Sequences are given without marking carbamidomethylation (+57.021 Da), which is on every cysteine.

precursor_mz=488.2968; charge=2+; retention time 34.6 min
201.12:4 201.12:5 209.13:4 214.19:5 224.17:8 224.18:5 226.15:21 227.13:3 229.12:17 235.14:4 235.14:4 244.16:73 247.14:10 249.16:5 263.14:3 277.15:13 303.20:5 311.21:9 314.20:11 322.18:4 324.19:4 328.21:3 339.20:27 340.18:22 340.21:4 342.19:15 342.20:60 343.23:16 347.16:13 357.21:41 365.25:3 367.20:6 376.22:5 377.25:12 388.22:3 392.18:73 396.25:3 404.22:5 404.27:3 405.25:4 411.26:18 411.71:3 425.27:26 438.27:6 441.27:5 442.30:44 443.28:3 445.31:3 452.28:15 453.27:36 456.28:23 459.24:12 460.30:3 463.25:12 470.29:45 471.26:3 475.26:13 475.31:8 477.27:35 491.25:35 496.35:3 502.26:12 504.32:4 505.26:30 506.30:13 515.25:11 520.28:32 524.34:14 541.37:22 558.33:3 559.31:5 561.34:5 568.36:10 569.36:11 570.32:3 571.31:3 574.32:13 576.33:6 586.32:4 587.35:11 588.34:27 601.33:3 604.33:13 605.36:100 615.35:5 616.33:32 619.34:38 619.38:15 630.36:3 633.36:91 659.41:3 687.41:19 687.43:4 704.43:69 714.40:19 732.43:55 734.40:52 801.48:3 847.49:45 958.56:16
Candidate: KLDIYVPK 0.99
Modified residues: none
Chemical formula: C47H78N10O12
Precursor error: -1.0 ppm
Bonds covered: 6 of 7
From protein: Thyroxine-binding globulin (LOC109063184, A0A8C1XCG6)
Location: 295-302
Residues whose order the peaks leave open: P7-K8
Fragment ions: 244.16 y2, 343.23 y3, 506.30 y4, 619.38 y5, 734.40 y6, 847.49 y7, 357.21 b3, 470.29 b4, 633.36 b5, 732.43 b6, 226.15 y2-18, 224.18 b2-18, 339.20 b3-18, 340.18 b3-17, 452.28 b4-18, 453.27 b4-17, 615.35 b5-18, 616.33 b5-17, 214.19 a2, 442.30 a4, 605.36 a5, 704.43 a6, 342.20 internal LDI, 376.22 internal IYV, 392.18 internal DIY, 491.25 internal DIYV, 505.26 internal LDIY

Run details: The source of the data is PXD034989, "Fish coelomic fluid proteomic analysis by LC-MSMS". The proteins underwent trypsin digestion. Run on timsTOF Pro.